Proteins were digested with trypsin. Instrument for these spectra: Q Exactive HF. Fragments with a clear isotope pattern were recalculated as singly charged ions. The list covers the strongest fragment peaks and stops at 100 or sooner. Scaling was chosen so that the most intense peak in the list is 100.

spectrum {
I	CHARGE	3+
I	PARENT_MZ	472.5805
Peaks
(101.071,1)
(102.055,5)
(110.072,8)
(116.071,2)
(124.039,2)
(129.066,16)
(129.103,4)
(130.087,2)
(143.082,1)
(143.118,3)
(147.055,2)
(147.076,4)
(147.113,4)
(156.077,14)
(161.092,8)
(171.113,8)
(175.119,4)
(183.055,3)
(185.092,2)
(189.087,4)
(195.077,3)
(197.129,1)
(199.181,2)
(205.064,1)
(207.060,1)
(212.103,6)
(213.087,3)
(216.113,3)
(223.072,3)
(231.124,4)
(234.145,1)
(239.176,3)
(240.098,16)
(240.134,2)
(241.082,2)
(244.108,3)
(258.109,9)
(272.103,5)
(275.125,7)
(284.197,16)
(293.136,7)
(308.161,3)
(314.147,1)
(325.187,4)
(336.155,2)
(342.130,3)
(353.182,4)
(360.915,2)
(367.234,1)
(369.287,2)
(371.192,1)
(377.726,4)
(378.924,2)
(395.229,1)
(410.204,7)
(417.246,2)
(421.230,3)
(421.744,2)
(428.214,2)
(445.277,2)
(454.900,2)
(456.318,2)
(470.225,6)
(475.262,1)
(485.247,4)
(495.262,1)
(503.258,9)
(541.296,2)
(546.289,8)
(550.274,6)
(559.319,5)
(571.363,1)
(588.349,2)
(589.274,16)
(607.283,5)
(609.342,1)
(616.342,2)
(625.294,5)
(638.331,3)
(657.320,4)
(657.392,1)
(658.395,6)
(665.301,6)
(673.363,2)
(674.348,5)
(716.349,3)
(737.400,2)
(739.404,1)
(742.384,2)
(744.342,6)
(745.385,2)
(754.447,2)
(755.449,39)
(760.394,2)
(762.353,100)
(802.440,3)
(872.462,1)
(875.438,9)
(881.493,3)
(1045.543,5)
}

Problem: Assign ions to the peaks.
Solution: 156.077 -> y1+ +H; 293.136 -> y2+ +H; 421.230 -> y3+ +K; 550.274 -> y4+ +E; 665.301 -> y5+ +D; 762.353 -> y6+ +P; 875.438 -> y7+ +I; 1045.543 -> y9+ +GL; 258.109 -> b2+ +EQ; 371.192 -> b3+ +I; 428.214 -> b4+ +G; 541.296 -> b5+ +L; 275.125 -> y2-H2O+; 744.342 -> y6-H2O+; 240.098 -> b2-H2O+; 241.082 -> b2-NH3+; 353.182 -> b3-H2O+; 410.204 -> b4-H2O+; 102.055 -> a1+; 284.197 -> int IGL; 342.130 -> int PDE; 470.225 -> int PDEK; 607.283 -> int PDEKH; 101.071 -> immonium Q; 110.072 -> immonium H

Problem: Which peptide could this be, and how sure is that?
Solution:
* EQIGLIPDEKHH [firm, 99%]

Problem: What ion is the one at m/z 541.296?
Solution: m/z 541.296 is b5+: the first 5 residues (EQIGL), charge 1+.

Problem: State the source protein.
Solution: Uncharacterized protein (NVIE_004540, A0A060HGB8), residues 70 to 81.

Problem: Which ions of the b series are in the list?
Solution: b2, b3, b4 and b5.